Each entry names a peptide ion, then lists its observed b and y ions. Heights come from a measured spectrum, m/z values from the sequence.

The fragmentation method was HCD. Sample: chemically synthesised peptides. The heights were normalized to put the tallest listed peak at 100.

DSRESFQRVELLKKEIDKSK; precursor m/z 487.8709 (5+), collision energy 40
147.113	100	y1+
181.624	5	y3++
234.145	35	y2+
359.167	8	b3+
362.240	20	y3+
477.267	17	y4+
488.210	8	b4+
488.295	19	y8++
503.739	20	b8++
544.837	6	y9++
553.273	5	b9++
575.242	10	b5+
590.351	19	y5+
615.999	6	b15+++
617.794	59	b10++
621.035	7	y15+++
674.336	13	b11++
719.393	31	y6+
730.878	10	b12++
794.926	8	b13++
847.488	12	y7+

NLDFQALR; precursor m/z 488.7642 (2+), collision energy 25
175.119	4	y1+
228.134	25	b2+
288.203	3	y2+
317.687	2	y5++
343.161	7	b3+
359.240	8	y3+
431.743	3	y7++
487.299	10	y4+
634.367	29	y5+
749.394	100	y6+
862.478	3	y7+

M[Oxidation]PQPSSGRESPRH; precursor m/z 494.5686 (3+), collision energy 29
156.077	2	y1+
245.095	7	b2+
373.154	8	b3+
419.718	2	y7++
463.234	3	y8++
496.263	1	y4+
506.750	6	y9++
555.276	100	y10++
619.305	15	y11++
667.832	20	y12++

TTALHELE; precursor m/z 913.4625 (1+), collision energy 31
148.060	6	y1+
274.140	16	b3+
387.224	8	b4+
524.283	71	b5+
527.246	71	y4+
640.330	13	y5+
653.325	100	b6+
766.409	30	b7+

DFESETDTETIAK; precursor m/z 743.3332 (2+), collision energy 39
147.113	74	y1+
218.150	62	y2+
263.103	100	b2+
331.234	21	y3+
392.145	22	b3+
432.282	34	y4+
561.324	10	y5+
662.372	20	y6+
777.399	13	y7+
878.447	29	y8+
1007.489	9	y9+
1094.521	16	y10+

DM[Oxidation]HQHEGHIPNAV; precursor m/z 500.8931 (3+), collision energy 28
118.086	42	y1+
189.123	22	y2+
263.070	4	b2+
303.166	2	y3+
333.127	3	b5++
397.648	2	b6++
400.129	3	b3+
400.219	15	y4+
494.688	74	b8++
513.303	1	y5+
528.187	2	b4+
551.230	61	b9++
599.757	6	b10++
619.805	4	y11++
656.778	100	b11++
665.246	2	b5+
692.297	60	b12++
794.289	3	b6+
851.310	2	b7+
988.369	9	b8+
1101.453	19	b9+

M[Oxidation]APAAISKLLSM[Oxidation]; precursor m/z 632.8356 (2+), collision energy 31
166.053	16	y1+
219.080	66	b2+
253.085	38	y2+
316.133	6	b3+
366.169	8	y3+
387.170	9	b4+
458.207	12	b5+
479.253	5	y4+
506.797	2	b10++
523.799	100	y10++
559.318	3	y11++
571.291	7	b6+
607.348	10	y5+
694.380	47	y6+
807.464	23	y7+
878.502	36	y8+
899.502	4	b9+
949.539	18	y9+
1012.586	8	b10+
1046.591	58	y10+
1117.629	3	y11+

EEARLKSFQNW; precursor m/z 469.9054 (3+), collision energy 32
205.097	100	y1+
259.092	9	b2+
319.140	10	y2+
407.725	8	b7++
486.231	18	b4+
545.288	13	b9++
599.315	24	b5+
602.309	13	b10++
727.410	24	b6+
814.442	12	b7+
961.510	7	b8+

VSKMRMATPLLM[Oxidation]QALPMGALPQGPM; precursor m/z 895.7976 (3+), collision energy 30
150.058	2	y1+
247.111	70	y2+
304.133	42	y3+
432.191	3	y4+
446.243	1	b4+
453.238	2	b8++
529.244	100	y5+
558.307	4	b10++
614.849	4	b11++
642.328	7	y6+
688.367	6	b12++
733.385	1	b6+
752.396	15	b13++
787.914	22	b14++
804.422	5	b7+
844.456	17	b15++
892.983	2	b16++
905.470	13	b8+
958.503	2	b17++
987.014	5	b18++
998.480	11	y10+
1022.532	15	b19++
1079.074	16	b20++
1115.606	5	b10+
1191.630	3	b22++
1220.141	6	b23++
1228.690	7	b11+
1375.726	3	b12+
1574.822	2	b14+
1687.906	9	b15+

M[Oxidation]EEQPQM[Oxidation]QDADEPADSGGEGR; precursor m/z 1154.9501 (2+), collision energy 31
175.119	4	y1+
232.140	17	y2+
277.085	35	b2+
361.183	3	y3+
406.128	37	b3+
418.204	7	y4+
475.226	16	y5+
534.186	27	b4+
545.226	1	y11++
562.258	53	y6+
631.239	2	b5+
677.285	16	y7+
748.322	5	y8+
759.298	4	b6+
839.834	1	y16++
845.375	100	y9+
888.360	39	y17++
906.333	3	b7+
952.390	2	y18++
974.417	35	y10+
1034.392	2	b8+
1089.444	17	y11+
1149.419	1	b9+
1160.481	22	y12+
1275.508	18	y13+
1335.483	1	b11+
1403.567	10	y14+
1464.525	2	b12+
1550.602	8	y15+
1678.661	1	y16+
1775.714	17	y17+

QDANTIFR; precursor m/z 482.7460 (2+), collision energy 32
175.119	25	y1+
244.093	45	b2+
315.130	6	b3+
322.187	24	y2+
435.271	15	y3+
536.319	22	y4+
650.362	50	y5+
721.399	100	y6+

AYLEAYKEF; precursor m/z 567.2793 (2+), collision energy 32
166.086	17	y1+
235.108	100	b2+
295.129	3	y2+
348.192	16	b3+
423.224	51	y3+
450.229	3	y7++
477.234	14	b4+
548.271	3	b5+
586.287	22	y4+
657.324	33	y5+
786.367	30	y6+
899.451	22	y7+
968.472	3	b8+